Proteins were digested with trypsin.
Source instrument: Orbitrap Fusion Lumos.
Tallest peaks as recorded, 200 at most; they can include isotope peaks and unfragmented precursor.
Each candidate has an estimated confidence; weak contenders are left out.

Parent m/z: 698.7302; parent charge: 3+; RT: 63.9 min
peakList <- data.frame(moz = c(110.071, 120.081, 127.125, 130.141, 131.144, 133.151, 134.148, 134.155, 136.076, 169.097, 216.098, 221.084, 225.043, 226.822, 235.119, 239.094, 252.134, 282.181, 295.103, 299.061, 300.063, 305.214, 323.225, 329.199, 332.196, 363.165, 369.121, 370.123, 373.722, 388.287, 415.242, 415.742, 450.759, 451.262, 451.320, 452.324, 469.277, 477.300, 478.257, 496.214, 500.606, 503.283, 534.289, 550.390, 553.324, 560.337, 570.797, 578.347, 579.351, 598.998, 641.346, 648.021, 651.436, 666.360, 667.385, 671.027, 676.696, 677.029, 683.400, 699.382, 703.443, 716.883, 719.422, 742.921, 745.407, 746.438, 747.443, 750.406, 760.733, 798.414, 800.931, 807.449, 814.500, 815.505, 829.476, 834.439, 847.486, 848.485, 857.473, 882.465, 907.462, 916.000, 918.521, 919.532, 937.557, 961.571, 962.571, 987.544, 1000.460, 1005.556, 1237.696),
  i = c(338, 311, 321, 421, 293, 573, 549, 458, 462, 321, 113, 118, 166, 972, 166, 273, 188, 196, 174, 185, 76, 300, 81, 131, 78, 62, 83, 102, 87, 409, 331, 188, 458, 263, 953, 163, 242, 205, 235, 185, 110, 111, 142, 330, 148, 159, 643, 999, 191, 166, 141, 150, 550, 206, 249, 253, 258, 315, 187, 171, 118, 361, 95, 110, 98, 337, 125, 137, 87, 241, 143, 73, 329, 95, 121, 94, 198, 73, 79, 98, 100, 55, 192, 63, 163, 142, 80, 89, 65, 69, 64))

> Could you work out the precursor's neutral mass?
Taking the proton mass 1.00728 off the m/z and then multiplying by 3 gives 2093.169 Da.

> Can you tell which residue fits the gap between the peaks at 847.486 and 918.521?
The interval measures 71.035 and matches alanine (A), residue mass 71.037.

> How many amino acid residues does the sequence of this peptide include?
It has 14 residues.

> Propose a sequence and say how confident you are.
#1 (+304.21)-TATPATASQFYTVK(+304.21)	secure

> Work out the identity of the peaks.
immonium F: 120.081
tag reporter: 127.125
tag reporter: 130.141
tag reporter: 131.144
tag reporter: 133.151
tag reporter: 134.148
tag reporter: 134.155
immonium Y: 136.076
intact tag: 305.214
internal SQF: 363.165
y1+: 451.320
y1+ 13C: 452.324
b2+: 477.300
y2+: 550.390
b3-H2O+: 560.337
b3+: 578.347
b3+ 13C: 579.351
y3+: 651.436
y9-NH3++: 666.360
b5+: 746.438
b5+ 13C: 747.443
y11-NH3++: 750.406
y12-NH3++: 800.931
y4+: 814.500
y4+ 13C: 815.505
b6-H2O+: 829.476
b6+: 847.486
b6+ 13C: 848.485
b7+: 918.521
b7+ 13C: 919.532
y5+: 961.571
y5+ 13C: 962.571
b8-H2O+: 987.544
b8+: 1005.556

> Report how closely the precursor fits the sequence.
Calc. m/z 698.7291, error +1.6 ppm.